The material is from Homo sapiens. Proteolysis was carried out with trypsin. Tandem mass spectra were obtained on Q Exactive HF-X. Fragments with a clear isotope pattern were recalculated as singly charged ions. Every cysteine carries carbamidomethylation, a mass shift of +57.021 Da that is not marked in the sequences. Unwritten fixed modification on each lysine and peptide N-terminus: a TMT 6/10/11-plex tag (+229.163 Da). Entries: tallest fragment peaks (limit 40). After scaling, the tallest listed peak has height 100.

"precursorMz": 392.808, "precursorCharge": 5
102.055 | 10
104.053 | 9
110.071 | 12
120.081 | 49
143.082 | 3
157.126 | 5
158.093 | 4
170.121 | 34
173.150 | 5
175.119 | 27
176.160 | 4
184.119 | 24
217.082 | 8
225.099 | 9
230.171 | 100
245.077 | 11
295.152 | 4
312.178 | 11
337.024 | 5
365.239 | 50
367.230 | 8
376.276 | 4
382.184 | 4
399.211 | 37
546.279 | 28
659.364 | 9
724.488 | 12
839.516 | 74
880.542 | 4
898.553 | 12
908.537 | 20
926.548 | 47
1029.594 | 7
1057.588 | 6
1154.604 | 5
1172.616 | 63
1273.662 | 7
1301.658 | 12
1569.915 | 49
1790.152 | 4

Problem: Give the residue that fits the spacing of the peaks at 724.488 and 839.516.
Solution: Spacing 115.028 -> aspartate (D), residue mass 115.027.

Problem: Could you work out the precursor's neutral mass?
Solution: The m/z less the proton mass (1.00728), all multiplied by 5, is 1959.004 Da.

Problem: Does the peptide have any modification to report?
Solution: No.

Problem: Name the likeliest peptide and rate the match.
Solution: HKDSMDELFSHR
P(correct): 99%

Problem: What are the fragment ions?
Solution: 102.055 immonium E, 104.053 immonium M, 110.071 immonium H, 120.081 immonium F, 158.093 y1-NH3, 175.119 y1, 184.119 b1^2, 217.082 internal-DE-CO, 225.099 internal-SH, 230.171 tag ion, 245.077 internal-DE, 295.152 y2-NH3, 312.178 y2, 367.230 b1, 382.184 y3-NH3, 399.211 y3, 546.279 y4, 659.364 y5, 724.488 b2, 839.516 b3, 898.553 a4, 908.537 b4-H2O, 926.548 b4, 1029.594 a5, 1057.588 b5, 1154.604 b6-H2O, 1172.616 b6, 1273.662 a7, 1301.658 b7

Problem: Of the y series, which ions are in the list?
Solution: y1, y2, y3, y4 and y5.

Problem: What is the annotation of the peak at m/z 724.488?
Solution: At m/z 724.488 the ion is b2, which denotes the first 2 residues (HK), charge 1+.

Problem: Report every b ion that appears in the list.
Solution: b1, b2, b3, b4, b5, b6 and b7.